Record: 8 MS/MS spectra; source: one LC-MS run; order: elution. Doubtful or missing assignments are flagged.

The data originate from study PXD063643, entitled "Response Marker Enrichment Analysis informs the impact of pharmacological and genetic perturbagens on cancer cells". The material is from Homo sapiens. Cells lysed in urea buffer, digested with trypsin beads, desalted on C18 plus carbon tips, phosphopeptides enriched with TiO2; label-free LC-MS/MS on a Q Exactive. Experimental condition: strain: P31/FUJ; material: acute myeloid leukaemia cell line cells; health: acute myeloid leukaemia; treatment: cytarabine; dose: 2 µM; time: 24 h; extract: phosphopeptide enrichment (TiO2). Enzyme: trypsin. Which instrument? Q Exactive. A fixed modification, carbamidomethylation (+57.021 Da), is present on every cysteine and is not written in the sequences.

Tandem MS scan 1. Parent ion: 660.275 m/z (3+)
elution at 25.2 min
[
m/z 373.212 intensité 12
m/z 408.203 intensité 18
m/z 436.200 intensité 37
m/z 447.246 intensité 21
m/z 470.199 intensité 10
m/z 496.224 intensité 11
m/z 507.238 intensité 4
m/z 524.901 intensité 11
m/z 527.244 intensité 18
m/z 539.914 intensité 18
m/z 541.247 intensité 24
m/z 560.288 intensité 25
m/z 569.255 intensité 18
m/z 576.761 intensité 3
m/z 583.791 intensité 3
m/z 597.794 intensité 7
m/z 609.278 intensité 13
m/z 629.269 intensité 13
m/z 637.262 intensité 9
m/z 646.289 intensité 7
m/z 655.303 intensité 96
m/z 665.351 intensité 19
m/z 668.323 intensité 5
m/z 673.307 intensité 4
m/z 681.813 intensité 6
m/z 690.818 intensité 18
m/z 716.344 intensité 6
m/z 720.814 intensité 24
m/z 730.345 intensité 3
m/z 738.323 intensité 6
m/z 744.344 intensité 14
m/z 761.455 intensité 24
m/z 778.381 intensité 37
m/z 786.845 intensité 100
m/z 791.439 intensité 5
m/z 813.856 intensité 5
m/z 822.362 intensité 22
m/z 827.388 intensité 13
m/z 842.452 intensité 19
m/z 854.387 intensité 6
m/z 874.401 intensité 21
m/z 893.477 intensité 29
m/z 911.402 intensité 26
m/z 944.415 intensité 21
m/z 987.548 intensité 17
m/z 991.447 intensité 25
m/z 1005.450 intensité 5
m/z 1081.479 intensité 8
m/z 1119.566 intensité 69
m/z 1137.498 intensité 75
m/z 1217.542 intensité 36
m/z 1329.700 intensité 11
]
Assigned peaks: 629.269 is y5, 854.387 is y8, 911.402 is y9, 1137.498 is y11, 569.255 is y11²⁺, 738.323 is y15²⁺, 786.845 is y16²⁺, 822.362 is y17²⁺, 813.856 is y17-NH3²⁺, 744.344 is b9-H3PO4
Best hit: AS(+79.97)PAPGSGHPEGPGAHLDMN
Certainty: good
Other contenders: n/a
Modified residues: phosphorylation on S2
Calculated mass: 1977.8040 Da
Matched intensity: 27%
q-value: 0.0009
Measured neutral mass: 1977.803 Da

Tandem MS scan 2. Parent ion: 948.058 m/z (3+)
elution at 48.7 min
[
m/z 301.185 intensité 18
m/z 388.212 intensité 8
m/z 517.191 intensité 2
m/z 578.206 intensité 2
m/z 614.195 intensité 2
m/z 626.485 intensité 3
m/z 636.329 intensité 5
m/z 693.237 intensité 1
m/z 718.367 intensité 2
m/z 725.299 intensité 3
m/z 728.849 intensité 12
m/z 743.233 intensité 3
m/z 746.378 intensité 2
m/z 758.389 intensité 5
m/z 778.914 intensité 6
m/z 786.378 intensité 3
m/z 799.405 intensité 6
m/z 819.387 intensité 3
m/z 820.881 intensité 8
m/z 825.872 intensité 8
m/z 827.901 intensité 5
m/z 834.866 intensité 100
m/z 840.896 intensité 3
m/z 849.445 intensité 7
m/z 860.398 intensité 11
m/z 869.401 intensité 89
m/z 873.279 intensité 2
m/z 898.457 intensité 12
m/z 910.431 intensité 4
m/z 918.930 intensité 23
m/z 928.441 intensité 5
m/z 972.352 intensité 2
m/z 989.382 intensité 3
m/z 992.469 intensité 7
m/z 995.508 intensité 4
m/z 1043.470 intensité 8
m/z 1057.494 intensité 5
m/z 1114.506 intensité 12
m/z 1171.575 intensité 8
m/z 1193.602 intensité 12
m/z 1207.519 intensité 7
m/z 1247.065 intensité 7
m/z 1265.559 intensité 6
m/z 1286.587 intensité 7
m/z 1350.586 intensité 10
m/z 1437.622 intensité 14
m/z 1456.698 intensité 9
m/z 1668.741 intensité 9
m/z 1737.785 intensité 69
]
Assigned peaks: 301.185 is y3, 388.212 is y4, 636.329 is y6, 799.405 is y7, 928.441 is y8, 1043.470 is y9, 1171.575 is y10, 1286.587 is y11, 1456.698 is y13, 728.849 is y13²⁺, 786.378 is y14²⁺, 517.191 is b5, 910.431 is y8-H2O, 820.881 is y15-H3PO4²⁺, 1737.785 is y16-H3PO4, 869.401 is y16-H3PO4²⁺, 918.930 is y17-H3PO4²⁺, 992.469 is y18-H3PO4²⁺, 1114.506 is y20-H3PO4²⁺, 1207.519 is y22-H3PO4²⁺, 614.195 is b6-H2O, 743.233 is b7-H2O, 989.382 is b9-H2O
Best hit: TNDGEDEFVPS(+79.97)DGLDKDEYTFSPGK
Certainty: firm
Other contenders: n/a
Modified residues: phosphorylation on S11
Calculated mass: 2841.1542 Da
Matched intensity: 57%
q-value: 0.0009
Measured neutral mass: 2841.152 Da

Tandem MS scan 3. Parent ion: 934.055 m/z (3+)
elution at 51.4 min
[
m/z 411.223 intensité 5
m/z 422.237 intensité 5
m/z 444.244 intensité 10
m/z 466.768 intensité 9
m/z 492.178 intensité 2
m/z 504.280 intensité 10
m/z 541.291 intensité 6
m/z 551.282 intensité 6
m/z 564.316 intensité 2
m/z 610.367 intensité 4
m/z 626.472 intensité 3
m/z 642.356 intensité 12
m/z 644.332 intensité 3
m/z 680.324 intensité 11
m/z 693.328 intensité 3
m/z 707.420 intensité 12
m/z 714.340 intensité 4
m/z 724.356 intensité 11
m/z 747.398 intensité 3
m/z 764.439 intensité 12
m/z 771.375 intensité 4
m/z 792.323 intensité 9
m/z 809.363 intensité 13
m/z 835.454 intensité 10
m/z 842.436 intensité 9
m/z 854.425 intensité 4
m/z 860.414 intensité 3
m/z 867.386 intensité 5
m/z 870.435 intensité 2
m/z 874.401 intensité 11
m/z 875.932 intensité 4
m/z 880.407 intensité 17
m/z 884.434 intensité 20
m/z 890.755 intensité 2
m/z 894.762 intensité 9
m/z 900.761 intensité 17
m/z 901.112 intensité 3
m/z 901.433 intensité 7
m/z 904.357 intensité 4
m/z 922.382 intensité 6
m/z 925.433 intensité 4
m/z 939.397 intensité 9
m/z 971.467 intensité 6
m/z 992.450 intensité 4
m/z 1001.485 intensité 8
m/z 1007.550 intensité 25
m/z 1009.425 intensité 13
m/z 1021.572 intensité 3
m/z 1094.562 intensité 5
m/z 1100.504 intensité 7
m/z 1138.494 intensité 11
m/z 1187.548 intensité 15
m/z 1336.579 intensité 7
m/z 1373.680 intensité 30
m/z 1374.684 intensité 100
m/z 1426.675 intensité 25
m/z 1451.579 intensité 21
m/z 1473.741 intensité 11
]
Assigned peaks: 422.237 is y3, 551.282 is y4, 680.324 is y5, 809.363 is y6, 880.407 is y7, 1138.494 is y9, 1336.579 is y11-H3PO4, 1451.579 is y12-H3PO4
Best hit: TTQSM(+15.99)QDFPVVDS(+79.97)EEEAEEEFQK picked at isotope +1
Certainty: fair
Other contenders: TTQS(+79.97)M(+15.99)QDFPVVDSEEEAEEEFQK picked at isotope +1 - speculative
Measured neutral mass: 2799.143 Da (M+1 peak)

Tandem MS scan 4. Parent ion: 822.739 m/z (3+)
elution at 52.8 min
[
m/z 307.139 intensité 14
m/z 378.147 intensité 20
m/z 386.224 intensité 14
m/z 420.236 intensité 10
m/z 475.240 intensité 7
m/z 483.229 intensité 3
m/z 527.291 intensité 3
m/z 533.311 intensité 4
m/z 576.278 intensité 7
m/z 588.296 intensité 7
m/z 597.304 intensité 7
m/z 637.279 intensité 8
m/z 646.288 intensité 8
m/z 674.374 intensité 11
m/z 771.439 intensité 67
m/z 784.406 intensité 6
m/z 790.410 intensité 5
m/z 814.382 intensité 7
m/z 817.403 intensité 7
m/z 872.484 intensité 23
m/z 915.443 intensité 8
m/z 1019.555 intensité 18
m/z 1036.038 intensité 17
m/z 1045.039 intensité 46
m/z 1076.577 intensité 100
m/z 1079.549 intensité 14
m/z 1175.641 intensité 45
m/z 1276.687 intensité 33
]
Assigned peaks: 674.374 is y6, 771.439 is y7, 386.224 is y7²⁺, 872.484 is y8, 1019.555 is y9, 1076.577 is y10, 1175.641 is y11, 1276.687 is y12, 1045.039 is y20²⁺, 378.147 is b3, 646.288 is b12²⁺, 1036.038 is y20-H2O²⁺, 1079.549 is y21-H3PO4²⁺, 597.304 is b12-H3PO4²⁺, 637.279 is b12-H2O²⁺
Best hit: PIS(+79.97)PGLSYASHTVGFTPPTSLTR
Certainty: good
Other contenders: n/a
Modified residues: phosphorylation on S3
Calculated mass: 2465.1992 Da
Matched intensity: 83%
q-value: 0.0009
Measured neutral mass: 2465.195 Da

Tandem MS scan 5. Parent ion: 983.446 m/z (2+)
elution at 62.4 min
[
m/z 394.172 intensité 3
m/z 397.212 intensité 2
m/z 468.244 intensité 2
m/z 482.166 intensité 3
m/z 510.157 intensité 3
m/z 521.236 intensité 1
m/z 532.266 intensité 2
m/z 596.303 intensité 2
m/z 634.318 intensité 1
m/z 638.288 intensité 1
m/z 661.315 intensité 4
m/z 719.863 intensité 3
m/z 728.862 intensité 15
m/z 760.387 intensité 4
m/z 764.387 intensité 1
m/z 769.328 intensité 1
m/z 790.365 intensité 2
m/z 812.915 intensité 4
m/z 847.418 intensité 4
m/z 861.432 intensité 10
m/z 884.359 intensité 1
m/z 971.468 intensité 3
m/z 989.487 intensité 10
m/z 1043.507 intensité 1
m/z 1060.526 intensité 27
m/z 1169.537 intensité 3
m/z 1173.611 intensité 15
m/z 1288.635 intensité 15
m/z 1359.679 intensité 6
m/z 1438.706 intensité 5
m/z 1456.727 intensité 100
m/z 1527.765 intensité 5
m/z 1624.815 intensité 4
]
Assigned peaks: 661.315 is y6, 760.387 is y7, 847.418 is y8, 1288.635 is y12, 1359.679 is y13, 1456.727 is y14, 728.862 is y14²⁺, 510.157 is b4, 1438.706 is y14-H2O, 719.863 is y14-H2O²⁺, 482.166 is a4
Best hit: S(+79.97)EVNPARMGPSVGSQQEL
Certainty: good
Other contenders: n/a
Modified residues: phosphorylation on S1
Calculated mass: 1964.8663 Da
Matched intensity: 62%
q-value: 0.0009
Measured neutral mass: 1964.877 Da

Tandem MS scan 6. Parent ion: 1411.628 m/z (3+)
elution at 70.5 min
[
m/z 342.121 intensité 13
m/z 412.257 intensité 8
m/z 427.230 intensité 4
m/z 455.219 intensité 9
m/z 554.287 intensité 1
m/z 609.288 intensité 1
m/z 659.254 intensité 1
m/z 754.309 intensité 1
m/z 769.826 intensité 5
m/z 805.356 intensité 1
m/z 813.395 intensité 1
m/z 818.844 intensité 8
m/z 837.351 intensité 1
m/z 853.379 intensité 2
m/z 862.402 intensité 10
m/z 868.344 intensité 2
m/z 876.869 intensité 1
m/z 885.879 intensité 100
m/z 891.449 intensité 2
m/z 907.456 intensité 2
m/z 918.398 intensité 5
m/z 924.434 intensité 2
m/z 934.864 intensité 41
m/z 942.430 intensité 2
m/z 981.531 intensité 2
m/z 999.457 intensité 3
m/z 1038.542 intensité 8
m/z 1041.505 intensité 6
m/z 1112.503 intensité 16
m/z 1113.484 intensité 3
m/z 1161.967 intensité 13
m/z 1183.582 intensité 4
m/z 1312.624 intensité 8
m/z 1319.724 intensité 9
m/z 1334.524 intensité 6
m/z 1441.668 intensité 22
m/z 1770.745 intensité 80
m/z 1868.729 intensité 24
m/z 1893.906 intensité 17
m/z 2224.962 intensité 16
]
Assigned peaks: 1868.729 is y16, 934.864 is y16²⁺, 1161.967 is y20²⁺, 813.395 is b8, 1041.505 is b10, 1183.582 is b12, 1312.624 is b13, 1441.668 is b14, 918.398 is y8-H3PO4, 1334.524 is y12-H3PO4, 837.351 is y15-H3PO4²⁺, 1770.745 is y16-H3PO4, 885.879 is y16-H3PO4²⁺, 2224.962 is y20-H3PO4, 924.434 is b9-H2O, 609.288 is int(PPLEGD)
Best hit: LGLGIDEDEVAAEEP(+15.99)NAAVPDEIPPLEGDEDAS(+79.97)RMEEVD picked at isotope +1
Certainty: tentative
Other contenders: LGLGIDEDEVAAEEPNAAVP(+15.99)DEIPPLEGDEDAS(+79.97)RMEEVD picked at isotope +1 - speculative
Measured neutral mass: 4231.862 Da (M+1 peak)

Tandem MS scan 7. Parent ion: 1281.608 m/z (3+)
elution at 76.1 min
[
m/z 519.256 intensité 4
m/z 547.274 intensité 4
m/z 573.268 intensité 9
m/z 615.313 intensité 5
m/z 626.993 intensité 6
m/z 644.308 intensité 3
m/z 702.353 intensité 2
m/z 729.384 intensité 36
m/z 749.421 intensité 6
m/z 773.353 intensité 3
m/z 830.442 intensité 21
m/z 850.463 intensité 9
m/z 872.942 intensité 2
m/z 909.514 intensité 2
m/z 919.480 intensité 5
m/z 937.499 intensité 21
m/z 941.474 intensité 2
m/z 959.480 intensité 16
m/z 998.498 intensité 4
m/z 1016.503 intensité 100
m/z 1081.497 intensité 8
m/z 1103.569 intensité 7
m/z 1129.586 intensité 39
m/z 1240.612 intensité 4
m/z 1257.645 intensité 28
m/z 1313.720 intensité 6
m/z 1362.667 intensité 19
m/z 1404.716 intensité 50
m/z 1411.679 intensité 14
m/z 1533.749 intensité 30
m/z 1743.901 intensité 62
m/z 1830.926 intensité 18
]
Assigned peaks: 519.256 is y4, 729.384 is y6, 830.442 is y7, 959.480 is y8, 1016.503 is y9, 1129.586 is y10, 1257.645 is y11, 1404.716 is y12, 1533.749 is y13, 1743.901 is y15, 1830.926 is y16, 749.421 is b7, 850.463 is b8, 937.499 is b9, 1411.679 is b13, 615.313 is y5-NH3, 941.474 is y8-H2O, 998.498 is y9-H2O, 1240.612 is y11-NH3, 919.480 is b9-H2O, 1103.569 is b11-H3PO4, 1313.720 is b13-H3PO4
Best hit: KYSLGSITSPS(+79.97)PISS(+79.97)PTFSPIEFQIGETPLSEQR picked at isotope +2
Certainty: fair
Other contenders: KYSLGSITSPS(+79.97)PIS(+79.97)SPTFSPIEFQIGETPLSEQR picked at isotope +2 - speculative; KYSLGSITSPS(+79.97)PISSPT(+79.97)FSPIEFQIGETPLSEQR picked at isotope +2 - speculative
Measured neutral mass: 3841.802 Da (M+2 peak)

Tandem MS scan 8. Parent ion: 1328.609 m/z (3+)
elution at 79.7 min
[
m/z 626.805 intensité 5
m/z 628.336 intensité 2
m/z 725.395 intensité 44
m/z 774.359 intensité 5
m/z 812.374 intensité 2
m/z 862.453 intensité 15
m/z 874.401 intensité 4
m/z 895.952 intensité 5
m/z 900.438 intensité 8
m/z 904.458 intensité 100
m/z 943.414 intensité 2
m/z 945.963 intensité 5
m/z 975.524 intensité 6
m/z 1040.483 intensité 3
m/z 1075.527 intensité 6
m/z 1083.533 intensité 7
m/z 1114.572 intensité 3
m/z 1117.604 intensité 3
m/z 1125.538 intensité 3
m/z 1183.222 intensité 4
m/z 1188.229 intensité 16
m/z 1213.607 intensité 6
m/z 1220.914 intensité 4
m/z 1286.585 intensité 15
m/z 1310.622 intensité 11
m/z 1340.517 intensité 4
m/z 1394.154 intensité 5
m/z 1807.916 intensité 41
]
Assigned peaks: 628.336 is y6, 725.395 is y7, 862.453 is y8, 975.524 is y9, 1117.604 is y11, 1807.916 is y17, 904.458 is y17²⁺, 1310.622 is y25²⁺, 895.952 is y17-NH3²⁺, 945.963 is y18-H3PO4²⁺, 1075.527 is y21-H3PO4²⁺
Best hit: LLPNGDYLNVS(+79.97)PSDAVTTGT(+79.97)PPDFFSAALHPGGEPLR picked at isotope +1
Certainty: speculative
Other contenders: LLPNGDYLNVS(+79.97)PSDAVTT(+79.97)GTPPDFFSAALHPGGEPLR picked at isotope +1 - speculative; LLPNGDYLNVS(+79.97)PSDAVT(+79.97)TGTPPDFFSAALHPGGEPLR picked at isotope +1 - speculative; LLPNGDYLNVS(+79.97)PS(+79.97)DAVTTGTPPDFFSAALHPGGEPLR picked at isotope +1 - speculative
Measured neutral mass: 3982.805 Da (M+1 peak)